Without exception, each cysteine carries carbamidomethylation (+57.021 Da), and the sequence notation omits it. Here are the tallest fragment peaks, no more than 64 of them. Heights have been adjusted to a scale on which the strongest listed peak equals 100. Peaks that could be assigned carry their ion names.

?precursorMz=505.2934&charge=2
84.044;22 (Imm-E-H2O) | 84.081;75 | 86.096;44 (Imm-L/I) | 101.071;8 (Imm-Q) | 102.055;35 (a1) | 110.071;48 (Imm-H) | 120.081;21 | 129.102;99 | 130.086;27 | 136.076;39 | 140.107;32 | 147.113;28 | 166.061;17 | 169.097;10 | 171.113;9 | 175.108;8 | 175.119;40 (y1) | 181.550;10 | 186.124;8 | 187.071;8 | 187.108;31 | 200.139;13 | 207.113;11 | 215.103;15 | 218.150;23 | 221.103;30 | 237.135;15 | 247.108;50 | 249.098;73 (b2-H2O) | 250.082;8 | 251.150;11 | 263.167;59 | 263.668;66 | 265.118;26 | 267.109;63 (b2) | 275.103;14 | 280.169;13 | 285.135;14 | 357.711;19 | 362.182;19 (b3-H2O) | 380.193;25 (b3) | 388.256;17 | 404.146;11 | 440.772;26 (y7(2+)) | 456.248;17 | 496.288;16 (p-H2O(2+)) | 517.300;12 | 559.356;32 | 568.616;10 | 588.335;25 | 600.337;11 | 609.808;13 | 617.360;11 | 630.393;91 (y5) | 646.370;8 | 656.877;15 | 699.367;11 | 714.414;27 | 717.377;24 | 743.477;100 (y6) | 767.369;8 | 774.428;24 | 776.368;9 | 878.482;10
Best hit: EHLLQTLR, 99%
Mods: none
Elemental formula: C44H76N14O13
Mass error: +0.6 ppm
Intensity explained: 36%
Bonds covered: 4 of 7
Measured neutral mass: 1008.572 Da
Residues whose order the peaks leave open: L4-L7

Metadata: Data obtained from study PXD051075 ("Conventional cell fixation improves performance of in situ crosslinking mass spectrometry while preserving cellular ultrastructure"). The study's record names Escherichia coli and Homo sapiens. Recorded for this sample: strain: A549; material: cells; treatment: no fixation; dose: 1 mM labeling reagent; time: 30 min labeling; medium: Ham's F-12K with 10% FBS. Digested with trypsin. These are HCD spectra acquired on Orbitrap Eclipse.